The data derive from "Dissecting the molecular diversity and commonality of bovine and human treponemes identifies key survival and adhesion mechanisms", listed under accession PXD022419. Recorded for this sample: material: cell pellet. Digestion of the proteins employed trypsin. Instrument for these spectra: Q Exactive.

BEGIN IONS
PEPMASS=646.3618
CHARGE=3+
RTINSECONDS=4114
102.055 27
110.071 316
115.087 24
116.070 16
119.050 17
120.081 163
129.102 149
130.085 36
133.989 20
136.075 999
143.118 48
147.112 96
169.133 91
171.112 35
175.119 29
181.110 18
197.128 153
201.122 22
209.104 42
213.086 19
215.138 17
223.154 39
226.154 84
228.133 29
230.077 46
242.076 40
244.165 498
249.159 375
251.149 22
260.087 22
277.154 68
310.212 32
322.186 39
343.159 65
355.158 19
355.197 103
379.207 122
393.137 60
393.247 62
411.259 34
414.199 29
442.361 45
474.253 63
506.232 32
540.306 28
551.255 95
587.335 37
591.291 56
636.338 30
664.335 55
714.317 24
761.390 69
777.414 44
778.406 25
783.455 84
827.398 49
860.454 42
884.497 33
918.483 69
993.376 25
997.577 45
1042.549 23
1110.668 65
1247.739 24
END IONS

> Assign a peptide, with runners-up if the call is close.
* LYNDIAHLLTPVITEPK (confidence 99%)

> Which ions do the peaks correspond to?
imm. E (102.055), imm. H (110.071), y1-H2O (129.102), y1-NH3 (130.085), imm. Y (136.075), y1 (147.112), internal-PV-CO (169.133), internal-PV (197.128), internal-AH (209.104), internal-LT (215.138), internal-HL-CO (223.154), y2-H2O (226.154), internal-ND (230.077), y2 (244.165), a2 (249.159), internal-HL (251.149), b2 (277.154), internal-PVI (310.212), internal-IAH (322.186), internal-NDI (343.159), y3-H2O (355.197), internal-YND (393.137), internal-LTPV (411.259), b7++ (414.199), y4 (474.253), b4 (506.232), y5 (587.335), y7 (783.455), b7 (827.398), y8 (884.497), y9 (997.577), y10 (1110.668), y11 (1247.739)

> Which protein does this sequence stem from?
DNA translocase ftsK (HMPREF9195_00647, A0AA87TFU3, Treponema medium), residues 827 to 843.